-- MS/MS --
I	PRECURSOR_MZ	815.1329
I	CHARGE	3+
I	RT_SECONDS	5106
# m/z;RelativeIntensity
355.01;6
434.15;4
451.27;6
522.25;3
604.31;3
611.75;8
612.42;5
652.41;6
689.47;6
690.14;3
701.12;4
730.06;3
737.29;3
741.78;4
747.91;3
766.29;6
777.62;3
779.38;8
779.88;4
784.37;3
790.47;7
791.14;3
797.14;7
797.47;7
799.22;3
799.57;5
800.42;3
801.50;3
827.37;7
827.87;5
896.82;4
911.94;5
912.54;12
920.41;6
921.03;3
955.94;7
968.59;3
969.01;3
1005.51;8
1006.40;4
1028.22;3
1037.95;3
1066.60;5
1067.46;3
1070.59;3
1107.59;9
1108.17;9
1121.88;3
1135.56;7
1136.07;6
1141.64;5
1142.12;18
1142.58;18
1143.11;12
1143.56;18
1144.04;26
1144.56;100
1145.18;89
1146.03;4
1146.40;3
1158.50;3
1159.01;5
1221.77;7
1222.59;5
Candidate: [TMTpro]-EVAGEFERPVILFSGGK[TMTpro] 99%
Monoisotopic mass: 2442.3768 Da
Error: +0.0 ppm
Share of listed intensity explained: 16%
Backbone bonds with an ion: 10 of 16
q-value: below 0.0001
Residues the ladder does not order: V2-A3, G4-E5, F6-E7, P9-I11, S14-G15
Fragment annotation:
y1 451.27
b3 604.31
b8 2+ or y9 2+ 611.75
y4 652.41
y10 2+ 689.47
b5 790.47
y5 799.57
y6 912.54
b15 2+ 968.59
y16 2+ 1005.51
b7 1066.60
b7 M+1 1067.46
y8-NH3 1107.59
y9 1221.77

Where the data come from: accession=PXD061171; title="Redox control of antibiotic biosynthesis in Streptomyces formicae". organism=Streptomyces formicae. Sample details: material: whole-cell biomass; medium: SFM agar; time: 5 days growth. Digested with trypsin. Recorded with CID fragmentation (instrument: Orbitrap Eclipse). Fragment masses are of low resolution, good to about 0.5 m/z.